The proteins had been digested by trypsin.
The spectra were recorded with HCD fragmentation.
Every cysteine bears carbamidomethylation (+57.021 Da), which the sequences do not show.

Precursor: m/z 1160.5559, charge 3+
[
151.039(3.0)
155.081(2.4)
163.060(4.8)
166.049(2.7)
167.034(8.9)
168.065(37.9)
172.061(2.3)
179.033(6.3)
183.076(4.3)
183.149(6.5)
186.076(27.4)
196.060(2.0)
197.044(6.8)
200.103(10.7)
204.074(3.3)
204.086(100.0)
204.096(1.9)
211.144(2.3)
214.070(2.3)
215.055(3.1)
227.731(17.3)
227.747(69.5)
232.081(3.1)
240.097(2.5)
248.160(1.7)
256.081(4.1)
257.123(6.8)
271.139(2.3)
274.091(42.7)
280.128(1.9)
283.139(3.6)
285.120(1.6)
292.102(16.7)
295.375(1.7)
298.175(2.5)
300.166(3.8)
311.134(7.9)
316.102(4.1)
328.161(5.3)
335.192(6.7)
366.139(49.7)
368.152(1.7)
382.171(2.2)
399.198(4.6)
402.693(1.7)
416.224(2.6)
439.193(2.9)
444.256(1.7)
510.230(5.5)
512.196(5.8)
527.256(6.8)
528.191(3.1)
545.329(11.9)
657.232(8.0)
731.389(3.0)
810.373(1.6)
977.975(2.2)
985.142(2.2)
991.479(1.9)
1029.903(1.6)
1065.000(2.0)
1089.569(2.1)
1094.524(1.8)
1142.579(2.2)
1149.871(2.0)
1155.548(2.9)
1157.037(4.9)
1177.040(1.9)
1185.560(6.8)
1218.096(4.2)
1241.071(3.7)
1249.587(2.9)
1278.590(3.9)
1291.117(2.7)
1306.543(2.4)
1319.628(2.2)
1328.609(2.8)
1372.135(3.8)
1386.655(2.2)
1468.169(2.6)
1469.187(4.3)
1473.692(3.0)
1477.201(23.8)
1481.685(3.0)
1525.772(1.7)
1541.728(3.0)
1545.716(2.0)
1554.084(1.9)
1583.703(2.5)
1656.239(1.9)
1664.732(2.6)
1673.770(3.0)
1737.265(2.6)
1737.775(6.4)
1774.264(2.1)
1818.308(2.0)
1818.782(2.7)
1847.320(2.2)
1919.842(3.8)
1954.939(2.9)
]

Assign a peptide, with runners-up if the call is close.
{"AQGAAQPLSTGQGPCTPALEASHCSTGLGEPISTK": "99%"}

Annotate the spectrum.
183.076 b2-NH3, 200.103 b2, 240.097 b3-NH3, 248.160 y2, 257.123 b3, 271.139 internal AAQ, 283.139 internal QGP, 298.175 internal PLS, 300.166 a4, 311.134 b4-NH3, 328.161 b4, 335.192 y3, 382.171 b5-NH3, 399.198 b5, 510.230 b6-NH3, 527.256 b6, 545.329 y5, 731.389 y7, 977.975 y19++, 1089.569 y11, 1157.037 y22++, 1177.040 y23-NH3++, 1185.560 y23++, 1241.071 y24-NH3++, 1249.587 y12, 1319.628 y26-H2O++, 1328.609 y26++, 1372.135 y27++, 1386.655 y13, 1468.169 b30++, 1473.692 y14, 1477.201 y29++, 1673.770 y16, 1954.939 y19